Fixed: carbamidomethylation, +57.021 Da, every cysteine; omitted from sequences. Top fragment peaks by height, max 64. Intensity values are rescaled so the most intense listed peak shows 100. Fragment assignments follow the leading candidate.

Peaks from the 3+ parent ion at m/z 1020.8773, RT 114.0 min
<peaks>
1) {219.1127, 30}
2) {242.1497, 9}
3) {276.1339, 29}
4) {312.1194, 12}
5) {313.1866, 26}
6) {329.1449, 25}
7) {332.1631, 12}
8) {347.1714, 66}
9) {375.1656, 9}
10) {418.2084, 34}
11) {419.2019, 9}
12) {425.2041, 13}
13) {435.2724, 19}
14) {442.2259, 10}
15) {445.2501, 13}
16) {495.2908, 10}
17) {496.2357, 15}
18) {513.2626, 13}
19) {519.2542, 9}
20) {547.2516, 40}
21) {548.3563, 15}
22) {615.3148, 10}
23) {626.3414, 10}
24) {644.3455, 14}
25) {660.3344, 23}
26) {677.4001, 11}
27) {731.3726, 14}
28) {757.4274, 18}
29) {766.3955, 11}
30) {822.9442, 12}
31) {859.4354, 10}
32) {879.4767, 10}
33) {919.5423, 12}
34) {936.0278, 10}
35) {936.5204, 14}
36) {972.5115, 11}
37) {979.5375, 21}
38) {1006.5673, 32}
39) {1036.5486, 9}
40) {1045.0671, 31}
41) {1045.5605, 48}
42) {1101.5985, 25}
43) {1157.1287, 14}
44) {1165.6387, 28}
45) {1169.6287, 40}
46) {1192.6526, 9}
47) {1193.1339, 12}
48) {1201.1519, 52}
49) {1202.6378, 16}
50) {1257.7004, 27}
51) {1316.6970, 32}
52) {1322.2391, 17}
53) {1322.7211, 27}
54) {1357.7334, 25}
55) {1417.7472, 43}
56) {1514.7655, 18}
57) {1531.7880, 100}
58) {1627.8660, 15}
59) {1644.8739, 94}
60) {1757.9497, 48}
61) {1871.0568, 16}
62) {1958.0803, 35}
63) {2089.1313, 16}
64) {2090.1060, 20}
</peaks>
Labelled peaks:
  219.1127 b2
  242.1497 internal-QL
  276.1339 internal-FQ
  313.1866 internal-IAQ
  329.1449 internal-QAE
  332.1631 internal-LMS
  347.1714 b3
  418.2084 b4
  435.2724 y3
  445.2501 internal-LMSL
  519.2542 a5
  547.2516 b5
  548.3563 y4
  660.3344 b6
  677.4001 y5
  731.3726 b7
  766.3955 y12 2+
  822.9442 y13 2+
  859.4354 b8
  879.4767 y14 2+
  919.5423 y7
  936.0278 y15 2+
  972.5115 b9
  979.5375 y16 2+
  1006.5673 y8
  1036.5486 y17-NH3 2+
  1045.0671 y17 2+
  1045.5605 y17 2+ isotope
  1101.5985 y18 2+
  1157.1287 y19-NH3 2+
  1165.6387 y19 2+
  1169.6287 y9
  1192.6526 y20-NH3 2+
  1201.1519 y20 2+
  1257.7004 y21 2+
  1316.6970 y10
  1357.7334 y23 2+
  1417.7472 y11
  1514.7655 y12-NH3
  1531.7880 y12
  1627.8660 y13-NH3
  1644.8739 y13
  1757.9497 y14
  1871.0568 y15
  1958.0803 y16
  2089.1313 y17
Call: AFQAEIAQLMSLIINTFYSNKEIFLR (secure)
PTMs: none
Molecular formula: C142H222N34O39S
Bonds covered: 21 of 25
Residues whose order the peaks leave open: A1-F2, N20-K21, F24-R26

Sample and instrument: Organism: Homo sapiens. The sample: material: lung tissue; clinical group: lung adenocarcinoma tumor; method: nanoLC-MS/MS, Q Exactive Plus, data-dependent, label-free. Fragmentation = HCD.